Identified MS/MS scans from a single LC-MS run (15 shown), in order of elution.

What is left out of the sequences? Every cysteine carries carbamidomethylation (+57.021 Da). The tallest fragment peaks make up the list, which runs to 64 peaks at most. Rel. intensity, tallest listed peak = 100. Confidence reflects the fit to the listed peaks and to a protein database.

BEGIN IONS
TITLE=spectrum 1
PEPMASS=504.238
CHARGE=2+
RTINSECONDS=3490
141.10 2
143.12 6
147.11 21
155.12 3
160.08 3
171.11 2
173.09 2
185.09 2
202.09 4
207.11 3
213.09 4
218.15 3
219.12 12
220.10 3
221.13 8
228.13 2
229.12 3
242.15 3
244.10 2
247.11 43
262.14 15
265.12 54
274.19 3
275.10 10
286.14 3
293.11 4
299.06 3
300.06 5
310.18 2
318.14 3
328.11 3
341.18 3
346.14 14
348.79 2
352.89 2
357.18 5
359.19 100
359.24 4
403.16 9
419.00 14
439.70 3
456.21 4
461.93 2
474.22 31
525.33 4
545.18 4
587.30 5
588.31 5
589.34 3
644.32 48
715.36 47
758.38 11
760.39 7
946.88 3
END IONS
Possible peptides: {"EYAGIDPDK": 0.99}
Calculated mass: 1006.4607 Da
Explained intensity: 70%
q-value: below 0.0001
Source protein: Lysine--tRNA ligase (lysS, A0A150WCT3)
Taxon: Bdellovibrio bacteriovorus
Marked peaks:
- 359.19: y3
- 265.12: a2
- 644.32: y6
- 715.36: y7
- 474.22: y4
- 147.11: y1
- 262.14: y2
- 346.14: b3-H2O
- 275.10: b2-H2O
- 403.16: b4-H2O
- 143.12: internal GI-CO
- 357.18: internal AGID
- 587.30: y5
- 293.11: b2
- 213.09: internal DP
- 456.21: y4-H2O
- 328.11: internal DPD
- 341.18: y3-H2O
- 286.14: internal GID
- 242.15: internal AGI
- 229.12: internal ID
- 185.09: internal DP-CO
- 171.11: internal GI

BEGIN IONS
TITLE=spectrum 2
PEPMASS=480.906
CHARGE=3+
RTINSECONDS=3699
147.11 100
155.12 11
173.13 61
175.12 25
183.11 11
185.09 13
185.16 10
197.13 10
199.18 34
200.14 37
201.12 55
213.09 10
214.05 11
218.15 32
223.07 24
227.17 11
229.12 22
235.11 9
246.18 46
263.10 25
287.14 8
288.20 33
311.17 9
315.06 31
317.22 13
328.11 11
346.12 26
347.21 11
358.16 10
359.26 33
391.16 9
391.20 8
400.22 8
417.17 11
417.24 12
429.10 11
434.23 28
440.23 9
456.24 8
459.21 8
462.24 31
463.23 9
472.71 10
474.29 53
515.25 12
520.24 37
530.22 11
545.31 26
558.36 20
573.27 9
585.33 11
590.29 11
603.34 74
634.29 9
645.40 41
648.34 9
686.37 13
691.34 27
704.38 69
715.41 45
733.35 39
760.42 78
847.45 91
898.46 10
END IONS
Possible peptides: {"AKFDQM(ox)TEDLVK": 0.99}
Calculated mass: 1439.6966 Da
Explained intensity: 36%
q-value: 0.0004
Source protein: Chaperone protein DnaK (dnaK, Q6MNF8)
Taxon: Bdellovibrio bacteriovorus
Marked peaks:
- 147.11: y1
- 603.34: y5
- 704.38: y6
- 474.29: y4
- 246.18: y2
- 200.14: b2
- 359.26: y3
- 462.24: b4
- 346.12: internal TED
- 686.37: y6-H2O
- 347.21: b3
- 183.11: b2-NH3
- 328.11: internal TED-H2O
- 590.29: b5
- 585.33: y5-H2O
- 358.16: internal EDL
- 391.16: internal FDQ
- 573.27: b5-NH3
- 287.14: b5-NH3++
- 459.21: internal TEDL

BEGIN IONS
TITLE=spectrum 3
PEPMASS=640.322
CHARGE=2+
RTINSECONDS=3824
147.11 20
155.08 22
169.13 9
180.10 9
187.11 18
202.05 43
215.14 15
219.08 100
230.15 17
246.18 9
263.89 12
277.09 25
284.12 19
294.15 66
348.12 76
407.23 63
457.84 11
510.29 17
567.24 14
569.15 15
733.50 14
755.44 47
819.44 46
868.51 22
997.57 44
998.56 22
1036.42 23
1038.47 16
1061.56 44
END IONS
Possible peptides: {"AM(ox)EINAQVIM(ox)K": 0.99}
Calculated mass: 1278.6312 Da
Explained intensity: 58%
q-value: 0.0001
Source protein: Uridylate kinase (pyrH, Q6MGY5)
Taxon: Bdellovibrio bacteriovorus
Marked peaks:
- 219.08: b2
- 348.12: b3
- 294.15: y2
- 407.23: y3
- 819.44: y7
- 1061.56: y9
- 277.09: internal M(ox)E
- 155.08: b2-CH4SO
- 147.11: y1
- 284.12: b3-CH4SO
- 230.15: y2-CH4SO

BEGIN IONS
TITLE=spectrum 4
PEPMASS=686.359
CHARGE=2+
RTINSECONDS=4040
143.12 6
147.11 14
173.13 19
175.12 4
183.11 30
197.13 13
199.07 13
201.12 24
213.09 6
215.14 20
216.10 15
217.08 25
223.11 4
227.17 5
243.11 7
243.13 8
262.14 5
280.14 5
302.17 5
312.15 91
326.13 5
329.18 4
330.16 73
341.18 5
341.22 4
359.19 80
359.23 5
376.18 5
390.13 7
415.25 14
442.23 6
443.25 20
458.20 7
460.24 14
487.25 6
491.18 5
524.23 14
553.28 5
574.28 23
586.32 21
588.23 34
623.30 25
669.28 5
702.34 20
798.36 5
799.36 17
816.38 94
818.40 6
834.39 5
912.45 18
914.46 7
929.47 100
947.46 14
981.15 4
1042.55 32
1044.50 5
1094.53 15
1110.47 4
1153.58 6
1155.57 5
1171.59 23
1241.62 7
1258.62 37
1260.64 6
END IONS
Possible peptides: {"ISEILNQNTPDK": 0.99}
Calculated mass: 1370.7042 Da
Explained intensity: 78%
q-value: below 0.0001
Marked peaks:
- 929.47: y8
- 816.38: y7
- 312.15: b3-H2O
- 359.19: y3
- 330.16: b3
- 1258.62: y11
- 1042.55: y9
- 183.11: b2-H2O
- 217.08: internal SE
- 201.12: b2
- 1171.59: y10
- 574.28: y5
- 215.14: internal EI-CO
- 702.34: y6
- 443.25: b4
- 173.13: a2
- 912.45: y8-NH3
- 799.36: y7-NH3
- 216.10: internal NT
- 415.25: a4
- 460.24: y4
- 147.11: y1
- 199.07: internal SE-H2O
- 243.13: internal EI
- 458.20: internal NQNT
- 243.11: internal NQ
- 1153.58: y10-H2O
- 442.23: y4-H2O
- 213.09: internal PD
- 227.17: internal IL
- 341.18: y3-H2O
- 302.17: a3
- 798.36: y7-H2O
- 262.14: y2
- 341.22: internal ILN

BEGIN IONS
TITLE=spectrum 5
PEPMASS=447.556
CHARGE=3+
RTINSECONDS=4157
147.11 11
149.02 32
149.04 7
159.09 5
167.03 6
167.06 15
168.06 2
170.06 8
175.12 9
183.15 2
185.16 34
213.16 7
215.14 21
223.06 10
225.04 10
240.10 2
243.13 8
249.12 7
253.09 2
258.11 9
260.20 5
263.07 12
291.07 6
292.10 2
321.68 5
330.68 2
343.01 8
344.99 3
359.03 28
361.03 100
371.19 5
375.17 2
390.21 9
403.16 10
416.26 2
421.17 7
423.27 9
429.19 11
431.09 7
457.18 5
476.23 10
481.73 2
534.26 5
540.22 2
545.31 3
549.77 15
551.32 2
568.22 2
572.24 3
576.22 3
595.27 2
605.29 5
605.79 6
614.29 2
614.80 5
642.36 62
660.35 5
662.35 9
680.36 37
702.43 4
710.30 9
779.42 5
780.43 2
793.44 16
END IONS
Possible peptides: {"LEFGDHPEIQR": 0.90}
Calculated mass: 1339.6521 Da
Explained intensity: 26%
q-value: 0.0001
Source protein: Uncharacterized protein (Bd2490, Q6MKB5)
Taxon: Bdellovibrio bacteriovorus
Marked peaks:
- 642.36: y5
- 215.14: a2
- 549.77: y9++
- 476.23: y8++
- 390.21: y6++
- 175.12: y1
- 243.13: b2
- 605.79: y10-H2O++ isotope
- 321.68: y5++
- 605.29: y10-H2O++
- 779.42: y6
- 457.18: internal FGDH
- 371.19: internal EIQ
- 545.31: y4
- 614.29: y10++
- 416.26: y3

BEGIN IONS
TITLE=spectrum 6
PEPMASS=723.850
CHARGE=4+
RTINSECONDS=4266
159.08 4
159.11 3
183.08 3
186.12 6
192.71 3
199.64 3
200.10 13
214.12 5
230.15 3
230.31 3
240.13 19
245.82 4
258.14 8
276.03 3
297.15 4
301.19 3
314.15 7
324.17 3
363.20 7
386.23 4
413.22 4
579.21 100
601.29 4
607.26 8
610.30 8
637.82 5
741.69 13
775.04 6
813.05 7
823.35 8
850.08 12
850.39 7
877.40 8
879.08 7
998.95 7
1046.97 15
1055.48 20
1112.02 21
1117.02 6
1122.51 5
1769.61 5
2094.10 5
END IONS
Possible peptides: {"ASVAQNVILNETKDDATGNKTDEDSTR": 0.90}
Calculated mass: 2891.3745 Da
Explained intensity: 42%
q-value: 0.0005
Source protein: Major outer membrane protein (Bd0427, Q6MQN4)
Taxon: Bdellovibrio bacteriovorus
Marked peaks:
- 1112.02: y20++
- 1055.48: y19++
- 240.13: b3-H2O
- 1046.97: y19-NH3++
- 741.69: y20+++
- 607.26: y5
- 258.14: b3
- 823.35: y7
- 877.40: y16++
- 998.95: y18++
- 314.15: internal AQN
- 363.20: y3
- 879.08: y24+++
- 1122.51: y10
- 413.22: internal VAQN
- 159.08: b2
- 230.15: a3

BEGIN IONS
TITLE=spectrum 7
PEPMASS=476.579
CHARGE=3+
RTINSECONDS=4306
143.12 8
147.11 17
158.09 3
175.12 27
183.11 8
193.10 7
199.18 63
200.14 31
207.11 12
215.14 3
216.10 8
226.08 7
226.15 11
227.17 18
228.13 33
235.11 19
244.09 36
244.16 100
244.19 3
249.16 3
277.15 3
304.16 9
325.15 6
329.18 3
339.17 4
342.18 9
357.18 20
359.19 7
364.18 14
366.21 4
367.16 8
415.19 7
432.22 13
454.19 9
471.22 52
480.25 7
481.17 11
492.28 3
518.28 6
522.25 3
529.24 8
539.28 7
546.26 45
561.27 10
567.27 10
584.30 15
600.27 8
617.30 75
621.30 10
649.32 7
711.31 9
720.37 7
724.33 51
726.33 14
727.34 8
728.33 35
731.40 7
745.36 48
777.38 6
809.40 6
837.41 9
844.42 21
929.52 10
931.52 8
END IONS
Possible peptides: {"NLNEIVQANQER": 0.99}
Calculated mass: 1426.7165 Da
Explained intensity: 53%
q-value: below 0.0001
Source protein: Methyl-accepting chemotaxis protein (Bd3092, Q6MIQ9)
Taxon: Bdellovibrio bacteriovorus
Marked peaks:
- 617.30: y5
- 471.22: b4
- 745.36: y6
- 546.26: y4
- 244.09: internal NE
- 728.33: y6-NH3
- 228.13: b2
- 200.14: a2
- 175.12: y1
- 844.42: y7
- 357.18: internal LNE
- 584.30: b5
- 364.18: y6-H2O++
- 432.22: y3
- 567.27: b5-NH3
- 304.16: y2
- 342.18: b3
- 454.19: b4-NH3
- 727.34: y6-H2O
- 529.24: y4-NH3
- 600.27: y5-NH3
- 216.10: internal NE-CO
- 415.19: y3-NH3
- 226.08: internal NE-H2O
- 325.15: b3-NH3
- 339.17: internal LNE-H2O
- 158.09: y1-NH3

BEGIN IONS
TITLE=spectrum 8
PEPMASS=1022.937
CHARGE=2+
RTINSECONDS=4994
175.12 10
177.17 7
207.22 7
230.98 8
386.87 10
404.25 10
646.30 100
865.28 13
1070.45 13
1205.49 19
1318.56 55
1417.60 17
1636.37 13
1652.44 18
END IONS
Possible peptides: {"TSM(ox)EYVLDNSQDPQMDR": 0.90}
Calculated mass: 2043.8514 Da
Explained intensity: 61%
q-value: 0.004
Source protein: Serine/threonine protein phosphatase (B9G79_06100, A0A1Z3N6S9)
Taxon: Bdellovibrio bacteriovorus
Marked peaks:
- 646.30: y5
- 1318.56: y11
- 1205.49: y10
- 175.12: y1

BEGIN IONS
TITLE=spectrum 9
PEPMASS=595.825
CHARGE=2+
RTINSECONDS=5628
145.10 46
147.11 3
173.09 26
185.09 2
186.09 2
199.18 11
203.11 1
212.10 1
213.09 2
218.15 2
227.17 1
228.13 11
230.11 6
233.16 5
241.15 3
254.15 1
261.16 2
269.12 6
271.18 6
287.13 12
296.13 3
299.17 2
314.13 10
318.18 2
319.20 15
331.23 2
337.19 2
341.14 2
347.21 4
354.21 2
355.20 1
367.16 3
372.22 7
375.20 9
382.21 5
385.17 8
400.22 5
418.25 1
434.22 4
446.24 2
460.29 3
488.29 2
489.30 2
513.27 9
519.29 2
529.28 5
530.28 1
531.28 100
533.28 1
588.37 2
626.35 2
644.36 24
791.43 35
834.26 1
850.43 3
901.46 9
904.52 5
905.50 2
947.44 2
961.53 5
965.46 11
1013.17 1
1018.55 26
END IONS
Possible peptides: {"TAGGLFIPDTAK": 0.99}
Calculated mass: 1189.6343 Da
Explained intensity: 83%
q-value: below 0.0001
Source protein: Co-chaperonin GroES (groES, A0A1Z3NDR4)
Taxon: Bdellovibrio bacteriovorus
Marked peaks:
- 531.28: y5
- 145.10: a2
- 791.43: y7
- 173.09: b2
- 1018.55: y10
- 644.36: y6
- 319.20: y3
- 287.13: b4
- 228.13: internal GGL
- 314.13: internal PDT
- 513.27: y5-H2O
- 375.20: internal GGLF
- 385.17: internal PDTA
- 372.22: a5
- 230.11: b3
- 269.12: b4-H2O
- 961.53: y9
- 400.22: b5
- 382.21: b5-H2O
- 529.28: b6-H2O
- 233.16: internal LF-CO
- 904.52: y8
- 434.22: y4
- 147.11: y1
- 296.13: internal PDT-H2O
- 213.09: internal PD
- 261.16: internal LF
- 218.15: y2
- 299.17: internal AGGL
- 185.09: internal PD-CO
- 186.09: internal AGG
- 626.35: y6-H2O
- 318.18: internal GLF
- 212.10: b3-H2O

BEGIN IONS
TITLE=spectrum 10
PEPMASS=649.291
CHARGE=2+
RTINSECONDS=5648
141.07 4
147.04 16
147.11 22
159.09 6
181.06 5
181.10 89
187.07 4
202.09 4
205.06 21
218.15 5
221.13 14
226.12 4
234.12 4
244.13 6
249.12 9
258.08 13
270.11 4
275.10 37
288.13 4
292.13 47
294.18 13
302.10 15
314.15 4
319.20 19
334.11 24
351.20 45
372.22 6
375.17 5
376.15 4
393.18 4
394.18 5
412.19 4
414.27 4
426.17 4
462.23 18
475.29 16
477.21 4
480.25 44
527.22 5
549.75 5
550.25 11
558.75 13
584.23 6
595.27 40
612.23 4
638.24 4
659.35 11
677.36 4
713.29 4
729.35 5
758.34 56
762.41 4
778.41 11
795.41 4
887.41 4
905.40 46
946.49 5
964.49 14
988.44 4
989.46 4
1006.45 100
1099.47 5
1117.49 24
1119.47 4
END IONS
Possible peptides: {"YQTFYDEGFK": 0.99}
Calculated mass: 1296.5663 Da
Explained intensity: 61%
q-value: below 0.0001
Source protein: L,D-TPase catalytic domain-containing protein (B9G79_13260, A0A1Z3NAG1)
Taxon: Bdellovibrio bacteriovorus
Marked peaks:
- 1006.45: y8
- 758.34: y6
- 292.13: b2
- 905.40: y7
- 351.20: y3
- 480.25: y4
- 595.27: y5
- 275.10: b2-NH3
- 1117.49: y9-NH3
- 147.11: y1
- 462.23: y4-H2O
- 302.10: internal DEG
- 221.13: internal TF-CO
- 294.18: y2
- 558.75: y9-H2O++
- 249.12: internal TF
- 375.17: b3-H2O
- 527.22: internal TFYD
- 394.18: internal TFY-H2O
- 412.19: internal TFY
- 426.17: internal FYD
- 988.44: y8-H2O
- 187.07: internal EG
- 376.15: b3-NH3
- 393.18: b3

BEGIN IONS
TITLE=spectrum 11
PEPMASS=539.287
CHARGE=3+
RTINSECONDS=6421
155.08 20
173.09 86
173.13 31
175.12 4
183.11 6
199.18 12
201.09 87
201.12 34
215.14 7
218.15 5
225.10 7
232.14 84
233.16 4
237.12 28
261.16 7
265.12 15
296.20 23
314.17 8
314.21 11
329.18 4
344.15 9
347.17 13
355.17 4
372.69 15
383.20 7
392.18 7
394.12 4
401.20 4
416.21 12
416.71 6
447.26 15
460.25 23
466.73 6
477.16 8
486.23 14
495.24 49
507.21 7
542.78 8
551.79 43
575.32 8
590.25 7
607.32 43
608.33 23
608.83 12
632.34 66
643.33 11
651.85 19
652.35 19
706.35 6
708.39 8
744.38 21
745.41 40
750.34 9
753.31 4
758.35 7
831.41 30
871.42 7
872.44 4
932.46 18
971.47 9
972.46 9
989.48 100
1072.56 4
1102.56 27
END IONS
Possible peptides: {"AELSLIGTSHFIDGR": 0.99}
Calculated mass: 1614.8366 Da
Explained intensity: 73%
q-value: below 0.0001
Source protein: 2Fe-2S ferredoxin-type domain-containing protein (Bd1190, Q6MNQ1)
Taxon: Bdellovibrio bacteriovorus
Marked peaks:
- 989.48: y9
- 201.09: b2
- 173.09: a2
- 232.14: y2
- 495.24: y9++
- 551.79: y10++
- 607.32: y5
- 201.12: internal LS
- 173.13: internal LS-CO
- 831.41: y7
- 1102.56: y10
- 460.25: y4
- 296.20: internal LSL-H2O
- 608.33: y11++
- 744.38: y6
- 652.35: y12++ isotope
- 651.85: y12++
- 932.46: y8
- 372.69: y6++
- 486.23: y9-H2O++
- 347.17: y3
- 416.21: y7++
- 314.21: internal LSL
- 643.33: y12-NH3++
- 971.47: y9-H2O
- 708.39: y13++
- 314.17: b3
- 542.78: y10-H2O++
- 383.20: b4-H2O
- 261.16: internal FI
- 225.10: internal SH
- 183.11: internal LS-H2O
- 466.73: y8++
- 175.12: y1
- 401.20: b4
- 233.16: internal FI-CO

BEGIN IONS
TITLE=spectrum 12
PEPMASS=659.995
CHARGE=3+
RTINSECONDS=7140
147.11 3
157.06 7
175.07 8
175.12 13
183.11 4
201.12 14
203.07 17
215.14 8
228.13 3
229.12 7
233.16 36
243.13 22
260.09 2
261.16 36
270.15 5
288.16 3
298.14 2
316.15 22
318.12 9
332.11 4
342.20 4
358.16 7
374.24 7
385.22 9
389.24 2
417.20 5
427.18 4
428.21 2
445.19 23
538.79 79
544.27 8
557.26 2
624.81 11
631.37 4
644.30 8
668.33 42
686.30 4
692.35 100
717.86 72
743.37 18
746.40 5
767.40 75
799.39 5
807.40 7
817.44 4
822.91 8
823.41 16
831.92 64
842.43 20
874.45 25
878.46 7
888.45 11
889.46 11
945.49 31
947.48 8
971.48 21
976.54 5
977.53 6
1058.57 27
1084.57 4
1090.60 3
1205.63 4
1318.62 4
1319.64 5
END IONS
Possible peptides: {"SDIEVVSGDIRDPFLCR": 0.99}
Calculated mass: 1976.9626 Da
Explained intensity: 65%
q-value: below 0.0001
Source protein: Probable UDP-glucose 4-epimerase (Bd1678, Q6MMF5)
Taxon: Bdellovibrio bacteriovorus
Marked peaks:
- 692.35: y5
- 538.79: y8++
- 767.40: y13++
- 717.86: y12++
- 831.92: y14++
- 668.33: y11++
- 445.19: b4
- 243.13: internal IE
- 316.15: b3
- 203.07: b2
- 823.41: y14-H2O++ isotope
- 201.12: internal DI-CO
- 175.12: y1
- 624.81: y10++
- 888.45: y15++
- 318.12: y2-NH3
- 385.22: internal DIR
- 215.14: internal IE-CO
- 822.91: y14-H2O++
- 175.07: a2
- 229.12: internal DI
- 358.16: internal DIE
- 417.20: a4
- 1318.62: y11-NH3
- 427.18: b4-H2O
- 342.20: internal IEV
- 288.16: a3
- 298.14: b3-H2O
- 260.09: internal SGD
Likely co-fragmented peptide: IFIAGADIEEIK [z=2] - y1 147.11, b2 261.16, b3 374.24, y3 389.24, y5 631.37, y8 874.45, y9 945.49, y10 1058.57, y11 1205.63

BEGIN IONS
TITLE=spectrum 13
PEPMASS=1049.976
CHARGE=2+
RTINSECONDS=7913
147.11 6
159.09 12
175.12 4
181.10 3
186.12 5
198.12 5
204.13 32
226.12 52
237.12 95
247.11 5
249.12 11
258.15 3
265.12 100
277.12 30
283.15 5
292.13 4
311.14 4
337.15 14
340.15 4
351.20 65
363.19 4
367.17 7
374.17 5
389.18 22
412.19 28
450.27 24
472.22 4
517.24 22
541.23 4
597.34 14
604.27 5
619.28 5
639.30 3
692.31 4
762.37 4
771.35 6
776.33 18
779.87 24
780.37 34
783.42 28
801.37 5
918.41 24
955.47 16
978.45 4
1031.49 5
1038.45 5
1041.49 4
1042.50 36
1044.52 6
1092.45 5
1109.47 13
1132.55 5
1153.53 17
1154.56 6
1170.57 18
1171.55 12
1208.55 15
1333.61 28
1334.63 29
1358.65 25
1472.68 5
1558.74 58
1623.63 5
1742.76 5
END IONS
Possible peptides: {"TYFEPQYQSGDWFVFGK": 0.99}
Calculated mass: 2097.9472 Da
Explained intensity: 76%
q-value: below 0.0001
Source protein: Putative tRNA (cytidine(34)-2'-O)-methyltransferase (B9G79_16965, A0A1Z3NCF0)
Taxon: Bdellovibrio bacteriovorus
Marked peaks:
- 265.12: b2
- 237.12: a2
- 351.20: y3
- 1558.74: y13
- 226.12: internal PQ
- 1042.50: y9
- 780.37: y13++ isotope
- 204.13: y2
- 277.12: internal FE
- 783.42: y6
- 1333.61: y11
- 412.19: b3
- 450.27: y4
- 779.87: y13++
- 389.18: internal PQY
- 517.24: internal PQYQ
- 1170.57: y10
- 1153.53: y10-NH3
- 955.47: y8
- 597.34: y5
- 159.09: imm(W)
- 249.12: internal FE-CO
- 147.11: y1
- 771.35: y13-NH3++
- 283.15: internal YF-CO
- 604.27: internal PQYQS
- 247.11: b2-H2O
- 186.12: y2-H2O
- 198.12: internal PQ-CO
- 374.17: internal FEP
- 541.23: b4
- 311.14: internal YF
- 292.13: internal QY

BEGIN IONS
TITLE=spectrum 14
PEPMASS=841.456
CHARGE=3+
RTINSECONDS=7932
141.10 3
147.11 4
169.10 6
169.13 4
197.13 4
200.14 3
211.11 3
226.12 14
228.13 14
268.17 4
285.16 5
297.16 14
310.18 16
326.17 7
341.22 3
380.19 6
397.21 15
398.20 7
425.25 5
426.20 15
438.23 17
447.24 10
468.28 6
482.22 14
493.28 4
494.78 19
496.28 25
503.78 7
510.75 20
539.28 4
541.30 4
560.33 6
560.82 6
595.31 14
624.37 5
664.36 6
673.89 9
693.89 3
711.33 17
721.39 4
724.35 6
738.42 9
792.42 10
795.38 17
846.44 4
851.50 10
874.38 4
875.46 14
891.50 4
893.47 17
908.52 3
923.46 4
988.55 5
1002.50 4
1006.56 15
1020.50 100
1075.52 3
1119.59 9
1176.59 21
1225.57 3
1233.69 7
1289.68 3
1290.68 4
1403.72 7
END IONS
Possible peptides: {"APVEVPAQTLLNLGVPQAEIGDYK": 0.99}
Calculated mass: 2521.3428 Da
Explained intensity: 75%
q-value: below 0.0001
Source protein: Type IV pilus biogenesis protein PilB (pilB, Q6MMW4)
Taxon: Bdellovibrio bacteriovorus
Marked peaks:
- 1020.50: y9
- 496.28: b5
- 1176.59: y11
- 510.75: y9++
- 893.47: b9
- 795.38: y7
- 310.18: y2
- 397.21: b4
- 1006.56: b10
- 426.20: internal PQAE
- 297.16: internal PAQ
- 482.22: y4
- 226.12: internal PQ
- 228.13: internal LN
- 595.31: y5
- 875.46: b9-H2O
- 792.42: b8
- 1119.59: y21-NH3++
- 1233.69: b12
- 326.17: internal PVE
- 1403.72: y13
- 398.20: y7++
- 468.28: a5
- 169.10: b2
- 664.36: b7
- 724.35: y6
- 285.16: internal NLG
- 988.55: b10-H2O
- 624.37: internal PAQTLL
- 1290.68: y12 isotope
- 1002.50: y9-H2O
- 268.17: b3
- 147.11: y1
- 539.28: internal PQAEI
- 169.13: internal PV-CO
- 197.13: internal PV
- 923.46: y8
- 200.14: internal LN-CO
- 1289.68: y12
- 141.10: a2
- 341.22: internal LLN

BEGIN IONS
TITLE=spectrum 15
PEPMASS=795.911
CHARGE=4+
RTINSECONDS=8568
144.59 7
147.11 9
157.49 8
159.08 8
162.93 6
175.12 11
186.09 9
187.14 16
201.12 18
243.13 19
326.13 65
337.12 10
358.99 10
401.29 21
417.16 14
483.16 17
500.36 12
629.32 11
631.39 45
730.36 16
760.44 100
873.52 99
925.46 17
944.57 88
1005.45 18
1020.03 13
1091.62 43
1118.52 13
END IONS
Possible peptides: {"ITDEAVTLDGNHPLAGQDLEFAIEMVLIR": 0.90}
Calculated mass: 3179.6173 Da
Explained intensity: 72%
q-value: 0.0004
Source protein: Peptidyl-prolyl cis-trans isomerase (B9G79_16630, A0A1Z3NCB3)
Taxon: Bdellovibrio bacteriovorus
Marked peaks:
- 760.44: y6
- 873.52: y7
- 944.57: y8
- 631.39: y5
- 1091.62: y9
- 401.29: y3
- 243.13: internal LE
- 201.12: internal VT
- 187.14: a2
- 730.36: b7
- 417.16: internal TDEA
- 500.36: y4
- 175.12: y1
- 629.32: b6
- 186.09: internal GQ

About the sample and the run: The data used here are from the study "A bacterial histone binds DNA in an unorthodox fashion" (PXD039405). Sample details: organism: Bdellovibrio bacteriovorus; material: cells; extract: whole cell extract; method: Q Exactive, HCD, 120 min gradient. Proteolysis: trypsin. Precursor fragmentation: HCD.